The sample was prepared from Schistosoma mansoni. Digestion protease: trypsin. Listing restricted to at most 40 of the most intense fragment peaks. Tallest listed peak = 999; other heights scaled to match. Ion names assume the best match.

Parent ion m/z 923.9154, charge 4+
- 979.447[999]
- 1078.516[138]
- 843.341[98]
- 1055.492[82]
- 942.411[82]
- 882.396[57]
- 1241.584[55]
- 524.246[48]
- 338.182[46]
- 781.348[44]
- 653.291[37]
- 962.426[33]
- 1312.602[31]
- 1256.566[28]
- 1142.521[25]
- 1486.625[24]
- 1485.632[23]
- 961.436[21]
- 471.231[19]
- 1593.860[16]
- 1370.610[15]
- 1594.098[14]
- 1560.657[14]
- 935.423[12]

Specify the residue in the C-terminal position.
Arginine, written R.

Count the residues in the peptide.
Number of residues: 31.

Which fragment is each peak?
338.182 y2
471.231 b4
524.246 y4
653.291 y5
781.348 y6
843.341 b7
882.396 y7
935.423 b16(2+)
942.411 b8
961.436 y8-H2O
962.426 y8-NH3
979.447 y8
1055.492 b9
1078.516 y9
1142.521 b10
1241.584 y10
1256.566 b11
1370.610 b12
1485.632 b13
1486.625 b13+i

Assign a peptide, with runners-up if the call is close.
GQREPC[Carbamidomethyl]DVLSNNDKQQTYSC[Carbamidomethyl]AYVPTQEGEYR - 99%

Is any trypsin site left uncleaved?
The count is 2, after R3 and K14.